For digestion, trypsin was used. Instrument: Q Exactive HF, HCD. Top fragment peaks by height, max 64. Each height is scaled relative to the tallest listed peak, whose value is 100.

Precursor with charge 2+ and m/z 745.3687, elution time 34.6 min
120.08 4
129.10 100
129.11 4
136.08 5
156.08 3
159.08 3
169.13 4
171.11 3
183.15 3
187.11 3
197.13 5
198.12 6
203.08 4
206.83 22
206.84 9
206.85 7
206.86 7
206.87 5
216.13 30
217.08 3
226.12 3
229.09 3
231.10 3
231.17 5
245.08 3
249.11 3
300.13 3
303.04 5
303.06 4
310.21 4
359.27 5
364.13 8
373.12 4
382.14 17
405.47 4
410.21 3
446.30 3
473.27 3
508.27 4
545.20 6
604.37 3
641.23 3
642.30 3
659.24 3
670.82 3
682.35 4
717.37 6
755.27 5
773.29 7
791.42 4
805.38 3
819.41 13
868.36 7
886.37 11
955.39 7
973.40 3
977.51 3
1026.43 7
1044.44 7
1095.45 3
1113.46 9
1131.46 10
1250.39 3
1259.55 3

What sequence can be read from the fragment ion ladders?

Precursor (2+) at m/z 745.3687: neutral mass 1488.723 Da.

For the y series, read from the C-terminus and start from water plus a proton (19.018):
y2 231.17: +212.15 = a gap, perhaps L/I + V
y3 359.27: +128.10 = K
y4 446.30: +87.03 = S
y6 604.37: +158.07 = a gap, perhaps A + S, or G + T
MH+ - last y ion: 885.36 = a gap, left open

b ladder, read from the N-terminal end, beginning with a proton (1.007):
b2 245.08: +244.07 = a gap, perhaps D + E, or M(+15.99) + P
b3 382.14: +137.06 = H
b4 545.20: +163.06 = Y
b5 659.24: +114.04 = N
b6 773.29: +114.05 = N
b7 886.37: +113.08 = L/I
b8 973.40: +87.03 = S
b9 1044.44: +71.04 = A
b10 1131.46: +87.02 = S
b11 1259.55: +128.09 = K
From the end of the b ladder to the whole peptide (MH+, less water): 212.17 = a gap, perhaps L/I + V

The steps fix [244.07]HYNNLSASK[212.15], where a mass stands for residues that they leave open. I and L are not distinguished.

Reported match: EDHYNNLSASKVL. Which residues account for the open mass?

- ED: calculated 244.070, observed 244.07
- VL: calculated 212.152, observed 212.15
Calculated mass 1488.721 Da; observed 1488.723 Da.

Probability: 0.99
Peak annotations: y2+ = 231.17, y3+ = 359.27, y4+ = 446.30, y6+ = 604.37, y9++ = 473.27, b2+ = 245.08, b3+ = 382.14, b4+ = 545.20, b5+ = 659.24, b6+ = 773.29, b7+ = 886.37, b8+ = 973.40, b9+ = 1044.44, b10+ = 1131.46, b11+ = 1259.55, b3-H2O+ = 364.13, b5-H2O+ = 641.23, b6-H2O+ = 755.27, b7-H2O+ = 868.36, b8-H2O+ = 955.39, b9-H2O+ = 1026.43, b10-H2O+ = 1113.46, b12-H2O++ = 670.82, a2+ = 217.08, imm. Y = 136.08